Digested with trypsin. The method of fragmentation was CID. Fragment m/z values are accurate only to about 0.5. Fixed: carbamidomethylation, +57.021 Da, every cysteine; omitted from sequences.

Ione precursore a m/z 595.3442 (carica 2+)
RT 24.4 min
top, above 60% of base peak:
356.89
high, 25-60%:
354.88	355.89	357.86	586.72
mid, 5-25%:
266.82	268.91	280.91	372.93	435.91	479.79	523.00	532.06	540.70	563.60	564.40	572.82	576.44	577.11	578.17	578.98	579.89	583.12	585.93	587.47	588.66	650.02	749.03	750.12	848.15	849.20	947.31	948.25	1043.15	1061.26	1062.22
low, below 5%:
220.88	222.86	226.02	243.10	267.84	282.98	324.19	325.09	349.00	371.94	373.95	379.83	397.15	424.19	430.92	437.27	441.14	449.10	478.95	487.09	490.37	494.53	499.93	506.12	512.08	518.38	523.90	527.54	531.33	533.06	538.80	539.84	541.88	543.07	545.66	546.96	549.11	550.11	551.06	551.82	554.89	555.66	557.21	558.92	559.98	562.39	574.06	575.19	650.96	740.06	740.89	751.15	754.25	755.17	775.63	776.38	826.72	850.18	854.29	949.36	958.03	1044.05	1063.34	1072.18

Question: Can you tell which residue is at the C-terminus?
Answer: The residue is lysine (K).

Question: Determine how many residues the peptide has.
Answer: It has 11 residues.

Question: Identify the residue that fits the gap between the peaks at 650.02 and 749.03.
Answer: For a gap of 99.01, the match is valine (V), with residue mass 99.07.

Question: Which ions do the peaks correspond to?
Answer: y3 349.00, y4 435.91, y5 549.11, y6 650.02, y7 749.03, y8 848.15, y9 947.31, y10 1061.26, b4 441.14, b7 754.25, p-18(2+) 585.93, y6+i 650.96, y7+i 750.12, y10+i 1062.22

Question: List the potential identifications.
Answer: KNVVVTISSDK (prob. 0.99)

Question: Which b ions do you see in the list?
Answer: b4 and b7.